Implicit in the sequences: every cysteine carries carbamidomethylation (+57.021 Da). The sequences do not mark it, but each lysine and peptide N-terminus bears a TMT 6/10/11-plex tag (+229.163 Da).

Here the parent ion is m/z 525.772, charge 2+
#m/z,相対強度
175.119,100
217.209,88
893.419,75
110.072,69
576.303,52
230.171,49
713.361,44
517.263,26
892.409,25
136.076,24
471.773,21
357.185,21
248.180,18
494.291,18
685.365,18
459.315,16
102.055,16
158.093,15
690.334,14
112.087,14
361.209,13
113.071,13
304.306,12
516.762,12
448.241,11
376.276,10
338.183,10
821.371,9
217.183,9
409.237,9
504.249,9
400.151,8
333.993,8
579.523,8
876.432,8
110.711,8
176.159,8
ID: MSAGNWR
Confidence in the match: 95%
Competing matches: none close
Modified residues: only the fixed ones
Elemental formula: C42[13C]4H72N13[15N]O12S
Share of listed intensity explained: 35%
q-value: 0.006
Order not fixed by the main ion series: A3-G4
Ion assignments:
m/z 112.087: immonium R-NH3
m/z 158.093: y1-NH3
m/z 175.119: y1
m/z 230.171: whole tag
m/z 361.209: b1
m/z 448.241: b2
m/z 516.762: prec-H2O++
m/z 517.263: prec-NH3++
m/z 576.303: b4
m/z 690.334: b5
m/z 876.432: b6

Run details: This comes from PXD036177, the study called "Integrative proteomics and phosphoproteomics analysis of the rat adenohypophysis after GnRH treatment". Taxonomy: Rattus norvegicus. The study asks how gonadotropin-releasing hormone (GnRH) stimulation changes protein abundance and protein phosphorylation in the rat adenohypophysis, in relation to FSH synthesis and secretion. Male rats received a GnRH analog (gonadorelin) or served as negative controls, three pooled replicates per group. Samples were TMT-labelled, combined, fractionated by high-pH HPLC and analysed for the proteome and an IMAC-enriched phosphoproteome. Protein cleavage by trypsin. The spectra come from Q Exactive HF, and fragmentation was by HCD.